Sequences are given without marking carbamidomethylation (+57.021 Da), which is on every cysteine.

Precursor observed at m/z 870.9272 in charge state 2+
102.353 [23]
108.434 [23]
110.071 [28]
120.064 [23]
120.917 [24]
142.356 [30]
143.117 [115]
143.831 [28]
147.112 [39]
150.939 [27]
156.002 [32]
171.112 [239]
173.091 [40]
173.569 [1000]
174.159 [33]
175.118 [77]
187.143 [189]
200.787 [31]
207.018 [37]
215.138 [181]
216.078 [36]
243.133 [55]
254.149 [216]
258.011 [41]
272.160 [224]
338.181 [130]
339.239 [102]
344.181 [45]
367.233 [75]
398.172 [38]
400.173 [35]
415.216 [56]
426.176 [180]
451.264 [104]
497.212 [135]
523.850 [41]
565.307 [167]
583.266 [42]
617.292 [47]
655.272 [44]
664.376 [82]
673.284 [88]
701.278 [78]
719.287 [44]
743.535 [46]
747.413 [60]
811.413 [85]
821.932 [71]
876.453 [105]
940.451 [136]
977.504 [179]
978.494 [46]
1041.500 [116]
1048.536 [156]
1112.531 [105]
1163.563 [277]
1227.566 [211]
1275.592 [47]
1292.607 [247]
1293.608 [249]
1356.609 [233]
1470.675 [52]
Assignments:
175.118: y1
338.181: y2
451.264: y3
565.307: y4
664.376: y5
811.413: y6
940.451: y7
1041.500: y8
1112.531: y9
1227.566: y10
1356.609: y11
171.112: b2
272.160: b3
747.413: y6-CH4SO
876.453: y7-CH4SO
977.504: y8-CH4SO
1048.536: y9-CH4SO
1163.563: y10-CH4SO
1292.607: y11-CH4SO
254.149: b3-H2O
367.233: b4-H2O
143.117: a2
344.181: int TLE
415.216: int ATLE
978.494: y8-CH4SO isotope
1293.608: y11-CH4SO isotope
Putative IDs:
1) VATLEDATEM(ox)VNLYR - confident, 99%
Elemental formula: C74H121N19O27S; Calculated mass: 1739.8400 Da; Precursor error: -0.1 ppm; Backbone bonds with an ion: 13 of 14; Order not fixed by the main ion series: V1-A2

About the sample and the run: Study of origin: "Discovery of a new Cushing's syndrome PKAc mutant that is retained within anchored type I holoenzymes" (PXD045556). The study covers Escherichia coli and Homo sapiens. This study characterises a Cushing's syndrome driver mutation in the PKA catalytic subunit (PKAc W196G). These runs measure autophosphorylation of wild-type and W196G PKAc proteins purified from E. coli, comparing tryptic digests of the two forms by quantitative mass spectrometry. Experimental condition: material: purified recombinant PKA catalytic subunit; genotype: PKAc W196G; method: nano-LC C18, Orbitrap Fusion, HCD DDA.